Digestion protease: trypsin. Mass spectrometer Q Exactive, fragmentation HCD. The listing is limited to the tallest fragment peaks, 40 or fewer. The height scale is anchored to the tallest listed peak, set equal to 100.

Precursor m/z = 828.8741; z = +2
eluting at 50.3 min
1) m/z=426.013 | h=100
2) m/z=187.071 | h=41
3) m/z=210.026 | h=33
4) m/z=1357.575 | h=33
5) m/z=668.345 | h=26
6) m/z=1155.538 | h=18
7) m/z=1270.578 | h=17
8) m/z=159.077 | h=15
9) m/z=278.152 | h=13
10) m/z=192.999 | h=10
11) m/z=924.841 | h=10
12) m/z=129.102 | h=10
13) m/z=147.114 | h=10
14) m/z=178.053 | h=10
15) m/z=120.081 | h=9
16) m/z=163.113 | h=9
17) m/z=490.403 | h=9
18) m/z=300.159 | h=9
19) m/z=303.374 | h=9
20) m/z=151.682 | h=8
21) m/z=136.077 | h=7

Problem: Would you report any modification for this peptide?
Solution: Nope.

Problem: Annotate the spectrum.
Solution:
y1 +K	147.114
y2 +M	278.152
y5 +NYL	668.345
y10	1155.538
y11 +D	1270.578
y12 +S	1357.575
b2 +GE	187.071
b3 +L	300.159
y1-H2O	129.102
a2	159.077
imm. Y	136.077

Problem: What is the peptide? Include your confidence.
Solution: GELSDSDDAVNYLMK (firm, 99%)

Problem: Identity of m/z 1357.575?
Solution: The ion at m/z 1357.575 is y12, corresponding to the last 12 residues (SDSDDAVNYLMK), charge 1+.

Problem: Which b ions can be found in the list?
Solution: b2 and b3.